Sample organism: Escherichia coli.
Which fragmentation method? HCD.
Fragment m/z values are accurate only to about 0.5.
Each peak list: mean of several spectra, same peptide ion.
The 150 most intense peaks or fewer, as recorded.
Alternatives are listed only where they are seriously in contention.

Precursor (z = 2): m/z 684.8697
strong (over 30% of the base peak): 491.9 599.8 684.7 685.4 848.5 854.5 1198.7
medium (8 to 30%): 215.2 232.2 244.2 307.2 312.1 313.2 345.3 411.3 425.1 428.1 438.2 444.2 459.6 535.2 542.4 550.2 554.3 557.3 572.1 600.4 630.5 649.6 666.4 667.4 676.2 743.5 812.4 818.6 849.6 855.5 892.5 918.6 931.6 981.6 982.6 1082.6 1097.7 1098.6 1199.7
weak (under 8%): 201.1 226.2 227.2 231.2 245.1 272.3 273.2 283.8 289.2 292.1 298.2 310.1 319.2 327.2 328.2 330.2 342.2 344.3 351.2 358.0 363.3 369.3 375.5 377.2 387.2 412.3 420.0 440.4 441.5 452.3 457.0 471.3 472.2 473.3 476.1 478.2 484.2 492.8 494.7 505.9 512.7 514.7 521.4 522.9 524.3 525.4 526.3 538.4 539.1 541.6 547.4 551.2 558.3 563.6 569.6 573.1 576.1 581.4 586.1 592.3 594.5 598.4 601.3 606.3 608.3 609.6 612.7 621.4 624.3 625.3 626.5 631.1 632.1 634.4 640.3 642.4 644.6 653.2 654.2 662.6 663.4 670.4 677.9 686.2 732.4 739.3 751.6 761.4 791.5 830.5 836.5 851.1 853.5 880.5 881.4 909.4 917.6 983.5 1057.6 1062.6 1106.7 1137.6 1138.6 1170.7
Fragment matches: y2 307.2; y3 438.2; y4 557.3; y5 670.4; y7 854.5; y8 982.6; y8++ 491.9; y9 1097.7; y10 1198.7; y10++ 599.8; y11++ 649.6; b3 272.3; b4 387.2; b8 812.4; b9 931.6; b10 1062.6; y2-H2O 289.2; y7-H2O 836.5; b4-H2O 369.3; a3 244.2; p-H2O++ 676.2; y4 M+1 558.3; y7 M+1 855.5; y8 M+1 983.5; y9 M+1 1098.6; y10 M+1 1199.7
Call: AVTDKPSLL[Label:13C(6)]MC[Carbamidomethyl]K (0.99)
Mods: a heavy SILAC label on L9 and carbamidomethylation on C11
Molecular formula: C52[13C]6H103N15O18S2
Share of listed intensity explained: 30%
Cleavages seen: 9 of 11
From protein: Transketolase 1 (tktA, P27302)
Residues: 233-244
Species: Escherichia coli
Order not fixed by the main ion series: P6-S7, C11-K12